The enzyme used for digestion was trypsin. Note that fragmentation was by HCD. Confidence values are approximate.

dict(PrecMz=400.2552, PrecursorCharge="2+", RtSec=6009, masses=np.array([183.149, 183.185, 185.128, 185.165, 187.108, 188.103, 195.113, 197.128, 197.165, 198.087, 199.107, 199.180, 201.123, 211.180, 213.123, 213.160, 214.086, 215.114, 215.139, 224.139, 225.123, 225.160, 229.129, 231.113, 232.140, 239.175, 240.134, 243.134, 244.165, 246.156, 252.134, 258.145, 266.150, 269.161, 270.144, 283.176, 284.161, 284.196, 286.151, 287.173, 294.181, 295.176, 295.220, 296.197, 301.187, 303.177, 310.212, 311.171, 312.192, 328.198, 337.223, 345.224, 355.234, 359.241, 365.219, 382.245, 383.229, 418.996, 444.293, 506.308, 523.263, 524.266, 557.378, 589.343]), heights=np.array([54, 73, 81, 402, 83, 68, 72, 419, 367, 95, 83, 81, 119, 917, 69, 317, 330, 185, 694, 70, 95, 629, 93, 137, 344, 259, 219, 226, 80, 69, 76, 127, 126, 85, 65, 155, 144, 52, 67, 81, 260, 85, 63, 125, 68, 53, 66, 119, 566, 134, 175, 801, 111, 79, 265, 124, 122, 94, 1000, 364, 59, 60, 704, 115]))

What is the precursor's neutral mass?
Multiplying (m/z − 1.00728) by 2 gives a neutral mass of 798.496 Da.

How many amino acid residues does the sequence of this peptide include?
Length: 7 residues.

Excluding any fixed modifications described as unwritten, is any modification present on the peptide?
No.

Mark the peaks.
232.140 (y2 +GR), 345.224 (y3 +L), 444.293 (y4 +V), 557.378 (y5 +I), 243.134 (b2 +EL), 215.114 (y2-NH3), 328.198 (y3-NH3), 225.123 (b2-H2O), 215.139 (a2)

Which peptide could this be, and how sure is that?
1. ELIVLGR | 0.95

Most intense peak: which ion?
The ion y4 gives the peak at m/z 444.293; it corresponds to the last 4 residues (VLGR), charge 1+.

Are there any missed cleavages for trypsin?
None.

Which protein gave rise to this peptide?
tRNA uridine 5-carboxymethylaminomethyl modification enzyme MnmG (mnmG, Q8KA85), residues 395 to 401.